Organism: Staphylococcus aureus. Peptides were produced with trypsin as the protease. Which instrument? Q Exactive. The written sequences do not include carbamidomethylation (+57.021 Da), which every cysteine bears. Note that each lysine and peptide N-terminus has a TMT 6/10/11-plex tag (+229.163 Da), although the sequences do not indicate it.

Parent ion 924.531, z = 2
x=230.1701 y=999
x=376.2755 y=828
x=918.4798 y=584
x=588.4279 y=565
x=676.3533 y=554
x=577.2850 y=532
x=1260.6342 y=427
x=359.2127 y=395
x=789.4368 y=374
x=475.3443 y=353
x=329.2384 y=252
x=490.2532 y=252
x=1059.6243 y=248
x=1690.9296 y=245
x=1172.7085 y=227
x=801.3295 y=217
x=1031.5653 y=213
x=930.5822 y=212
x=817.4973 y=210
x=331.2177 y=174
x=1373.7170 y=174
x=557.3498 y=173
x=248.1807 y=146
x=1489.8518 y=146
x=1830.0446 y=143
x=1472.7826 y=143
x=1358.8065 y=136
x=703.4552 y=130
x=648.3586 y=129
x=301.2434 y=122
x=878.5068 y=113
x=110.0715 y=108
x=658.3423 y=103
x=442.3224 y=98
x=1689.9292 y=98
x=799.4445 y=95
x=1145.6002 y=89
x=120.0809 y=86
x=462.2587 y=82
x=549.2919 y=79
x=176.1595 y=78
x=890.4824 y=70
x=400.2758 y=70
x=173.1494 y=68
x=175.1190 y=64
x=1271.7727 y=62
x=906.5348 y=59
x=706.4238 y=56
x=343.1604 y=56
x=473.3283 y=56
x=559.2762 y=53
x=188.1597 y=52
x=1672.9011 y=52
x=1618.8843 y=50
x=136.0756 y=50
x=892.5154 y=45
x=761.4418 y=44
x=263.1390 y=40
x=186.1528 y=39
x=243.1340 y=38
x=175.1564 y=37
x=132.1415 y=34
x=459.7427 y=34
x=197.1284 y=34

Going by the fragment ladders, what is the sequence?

The 2+ precursor ion, m/z 924.531, has neutral mass 1847.047 Da.

Reading the y ions from the C-terminus, with water plus a proton (19.018) as the start:
y1 376.2755: +357.2577 = K(+229.16)
y2 475.3443: +99.0688 = V
y3 588.4279: +113.0836 = L/I
y4 703.4552: +115.0273 = D
y5 817.4973: +114.0421 = N
y6 930.5822: +113.0849 = L/I
y7 1059.6243: +129.0421 = E
y8 1172.7085: +113.0842 = L/I
y9 1271.7727: +99.0642 = V
y10 1358.8065: +87.0338 = S
y11 1489.8518: +131.0453 = M
From the last y ion up to MH+: 358.20 = E with the terminal +229.16

b ladder, starting at 1.007 for a proton, read from the N-terminus:
b1 359.2127: +358.2054 = E with the terminal +229.16
b2 490.2532: +131.0405 = M
b3 577.2850: +87.0318 = S
b4 676.3533: +99.0683 = V
b5 789.4368: +113.0835 = L/I
b6 918.4798: +129.0430 = E
b7 1031.5653: +113.0855 = L/I
b8 1145.6002: +114.0349 = N
b9 1260.6342: +115.0340 = D
b10 1373.7170: +113.0828 = L/I
b11 1472.7826: +99.0656 = V
Between the last b ion and the whole peptide (MH+ - H2O): 357.26 = K(+229.16)

The sequence assigned to this spectrum is EMSVLELNDLVK, and its computed mass is 1847.048 Da. Note that the steps do not separate L from I.

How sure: 0.99
Annotation:
376.2755 → y1
475.3443 → y2
588.4279 → y3
703.4552 → y4
817.4973 → y5
930.5822 → y6
1059.6243 → y7
1172.7085 → y8
1271.7727 → y9
1358.8065 → y10
1489.8518 → y11
359.2127 → b1
490.2532 → b2
577.2850 → b3
676.3533 → b4
789.4368 → b5
918.4798 → b6
1031.5653 → b7
1145.6002 → b8
1260.6342 → b9
1373.7170 → b10
1472.7826 → b11
559.2762 → b3-H2O
658.3423 → b4-H2O
331.2177 → a1
462.2587 → a2
549.2919 → a3
648.3586 → a4
761.4418 → a5
890.4824 → a6
243.1340 → internal-LE
343.1604 → internal-LND
230.1701 → cleaved tag